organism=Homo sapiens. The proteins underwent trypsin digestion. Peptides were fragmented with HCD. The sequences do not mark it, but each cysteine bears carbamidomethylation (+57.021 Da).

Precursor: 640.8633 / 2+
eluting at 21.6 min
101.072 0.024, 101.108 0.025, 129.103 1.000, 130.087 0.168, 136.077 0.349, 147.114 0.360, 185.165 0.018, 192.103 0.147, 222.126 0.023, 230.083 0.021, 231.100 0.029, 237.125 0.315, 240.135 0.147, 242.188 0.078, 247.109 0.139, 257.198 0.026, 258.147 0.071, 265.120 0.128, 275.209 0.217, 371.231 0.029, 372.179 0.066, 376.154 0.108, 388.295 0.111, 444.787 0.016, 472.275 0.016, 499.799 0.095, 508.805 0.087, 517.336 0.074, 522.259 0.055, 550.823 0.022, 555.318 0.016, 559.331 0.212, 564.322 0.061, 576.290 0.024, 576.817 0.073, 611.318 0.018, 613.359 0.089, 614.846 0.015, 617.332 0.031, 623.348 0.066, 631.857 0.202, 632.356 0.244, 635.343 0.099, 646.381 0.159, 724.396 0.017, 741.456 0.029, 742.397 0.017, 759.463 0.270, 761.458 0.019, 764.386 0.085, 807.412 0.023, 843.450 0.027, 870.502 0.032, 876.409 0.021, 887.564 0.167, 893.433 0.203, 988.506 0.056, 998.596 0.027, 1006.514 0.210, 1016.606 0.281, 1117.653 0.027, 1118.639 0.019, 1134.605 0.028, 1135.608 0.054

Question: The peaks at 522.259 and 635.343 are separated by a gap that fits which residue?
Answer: Subtraction gives 113.084, which matches the residue mass of leucine or isoleucine (L/I) (113.084).

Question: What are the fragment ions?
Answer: 147.114 (y_1 +K) | 275.209 (y_2 +K) | 388.295 (y_3 +I) | 517.336 (y_4 +E) | 646.381 (y_5 +E) | 759.463 (y_6 +L) | 887.564 (y_7 +K) | 1016.606 (y_8 +E) | 508.805 (y_8^2) | 1117.653 (y_9 +T) | 559.331 (y_9^2) | 265.120 (b_2 +YT) | 522.259 (b_4 +EK) | 635.343 (b_5 +L) | 764.386 (b_6 +E) | 893.433 (b_7 +E) | 1006.514 (b_8 +I) | 1134.605 (b_9 +K) | 129.103 (y_1-H2O) | 130.087 (y_1-NH3) | 257.198 (y_2-H2O) | 741.456 (y_6-H2O) | 371.231 (y_6-H2O^2) | 998.596 (y_8-H2O) | 499.799 (y_8-H2O^2) | 550.823 (y_9-NH3^2) | 247.109 (b_2-H2O) | 376.154 (b_3-H2O) | 617.332 (b_5-H2O) | 876.409 (b_7-NH3) | 988.506 (b_8-H2O) | 237.125 (a_2) | 631.857 (precursor-H2O^2) | 632.356 (precursor-NH3^2) | 231.100 (internal-TE) | 240.135 (internal-EK-H2O) | 242.188 (internal-KL) | 258.147 (internal-EK) | 372.179 (internal-LEE) | 101.108 (Imm-K) | 136.077 (Imm-Y)

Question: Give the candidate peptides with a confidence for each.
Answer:
* YTEKLEEIKK 99%